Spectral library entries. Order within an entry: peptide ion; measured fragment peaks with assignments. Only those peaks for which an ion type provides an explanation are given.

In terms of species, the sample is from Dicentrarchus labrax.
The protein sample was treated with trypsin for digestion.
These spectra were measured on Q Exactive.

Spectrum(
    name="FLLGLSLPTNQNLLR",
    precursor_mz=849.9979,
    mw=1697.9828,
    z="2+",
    masses=[120.081, 143.118, 171.113, 173.128, 175.119, 201.123, 228.134, 233.165, 258.144, 261.160, 284.197, 288.203, 403.270, 431.265, 613.369, 955.530, 1068.614, 1155.646, 1268.735, 1325.754, 1438.836, 1439.831],
    heights=[33, 4, 7, 4, 12, 5, 3, 19, 5, 19, 6, 5, 5, 7, 9, 100, 17, 35, 5, 17, 4, 5],
    ann=["immonium F", "internal LG-CO", "internal LG", "internal LS-CO", "y1", "internal LS", "internal NL", "a2", "internal GLS", "b2", "internal LLG", "y2", "a4", "b4", "b6-H2O", "y8", "y9", "y10", "y11", "y12", "y13", "y13 13C"]
)
How sure: almost certain

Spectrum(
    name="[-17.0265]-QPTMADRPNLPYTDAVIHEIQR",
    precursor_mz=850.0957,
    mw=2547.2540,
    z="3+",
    masses=[175.119, 233.128, 261.123, 303.178, 310.139, 341.685, 416.261, 441.180, 477.198, 483.279, 545.304, 548.235, 682.362, 783.344, 795.447, 894.516, 965.546, 994.440, 1079.529, 1080.569, 1107.525, 1181.628, 1344.691, 1367.635, 1441.741, 1583.712, 1584.720, 1654.742],
    heights=[16, 18, 13, 10, 16, 25, 11, 10, 21, 11, 34, 10, 64, 20, 66, 35, 20, 45, 35, 21, 100, 29, 16, 13, 24, 12, 14, 11],
    ann=["y1", "internal PY-CO", "internal PY", "y2", "b3", "y5 2+", "y3", "b4", "internal PYTD", "y8 2+", "y4", "internal PYTDA", "y5", "b7", "y6", "y7", "y8", "b9", "a10", "y9", "b10", "y10", "y11", "b12", "y12", "b14", "b14 13C", "b15"]
)
How sure: almost certain

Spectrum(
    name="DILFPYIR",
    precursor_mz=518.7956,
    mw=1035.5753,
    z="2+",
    masses=[86.097, 120.081, 136.076, 175.119, 201.123, 229.118, 233.128, 261.123, 271.176, 274.663, 288.203, 342.202, 374.207, 451.267, 531.293, 548.319, 695.386, 808.470],
    heights=[51, 13, 9, 10, 100, 48, 3, 5, 3, 8, 3, 9, 3, 4, 7, 56, 26, 20],
    ann=["immonium L/I", "immonium F", "immonium Y", "y1", "a2", "b2", "internal PY-CO", "internal PY", "y2-NH3", "y4 2+", "y2", "b3", "internal PYI", "y3", "y4-NH3", "y4", "y5", "y6"]
)
How sure: almost certain